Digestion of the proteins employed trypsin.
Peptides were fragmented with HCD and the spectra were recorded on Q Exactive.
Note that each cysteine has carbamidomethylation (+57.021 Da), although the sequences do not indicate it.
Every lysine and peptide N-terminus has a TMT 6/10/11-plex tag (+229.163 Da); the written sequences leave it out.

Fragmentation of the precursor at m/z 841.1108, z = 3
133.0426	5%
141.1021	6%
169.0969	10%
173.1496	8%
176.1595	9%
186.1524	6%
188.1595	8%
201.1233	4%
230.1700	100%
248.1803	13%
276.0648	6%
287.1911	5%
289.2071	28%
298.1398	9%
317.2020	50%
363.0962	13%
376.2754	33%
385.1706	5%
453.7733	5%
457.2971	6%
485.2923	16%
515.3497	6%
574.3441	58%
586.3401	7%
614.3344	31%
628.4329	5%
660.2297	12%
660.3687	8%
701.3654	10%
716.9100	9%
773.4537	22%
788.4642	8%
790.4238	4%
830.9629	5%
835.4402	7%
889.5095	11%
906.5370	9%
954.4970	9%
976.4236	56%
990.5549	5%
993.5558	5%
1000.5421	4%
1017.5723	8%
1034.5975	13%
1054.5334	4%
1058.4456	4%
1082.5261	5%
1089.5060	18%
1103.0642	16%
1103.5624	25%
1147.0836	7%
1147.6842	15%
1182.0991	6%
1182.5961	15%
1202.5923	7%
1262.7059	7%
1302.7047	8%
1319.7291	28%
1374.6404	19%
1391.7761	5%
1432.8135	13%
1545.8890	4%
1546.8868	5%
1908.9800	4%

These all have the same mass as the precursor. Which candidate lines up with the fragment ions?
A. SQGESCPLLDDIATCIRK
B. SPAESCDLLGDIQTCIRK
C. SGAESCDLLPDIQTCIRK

SPAESCDLLGDIQTCIRK, candidate B. Match counts for b and y ions: 6 for A, 25 for B and 10 for C.

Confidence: firm
Interpreted peaks: 376.2754 = y(1), 906.5370 = y(5), 453.7733 = y(5)++, 1034.5975 = y(6), 1147.6842 = y(7), 574.3441 = y(7)++, 1262.7059 = y(8), 1319.7291 = y(9), 660.3687 = y(9)++, 1432.8135 = y(10), 716.9100 = y(10)++, 1545.8890 = y(11), 773.4537 = y(11)++, 830.9629 = y(12)++, 954.4970 = y(14)++, 1054.5334 = y(16)++, 1103.0642 = y(17)++, 317.2020 = b(1), 485.2923 = b(3), 614.3344 = b(4), 701.3654 = b(5), 976.4236 = b(7), 1089.5060 = b(8), 1202.5923 = b(9), 1374.6404 = b(11), 515.3497 = y(2)-NH3, 628.4329 = y(3)-NH3, 788.4642 = y(4)-NH3, 889.5095 = y(5)-NH3, 1017.5723 = y(6)-NH3, 1302.7047 = y(9)-NH3, 289.2071 = a(1), 457.2971 = a(3), 586.3401 = a(4), 835.4402 = precursor-NH3+++, 141.1021 = PA-CO internal, 169.0969 = PA internal, 276.0648 = CD internal, 298.1398 = PAE internal, 363.0962 = SCD internal, 385.1706 = PAES internal, 660.2297 = PAESCD internal, 133.0426 = imm(C(cam)), 230.1700 = cleaved tag, 1103.5624 = y(17)++ 13C, 1546.8868 = y(11) 13C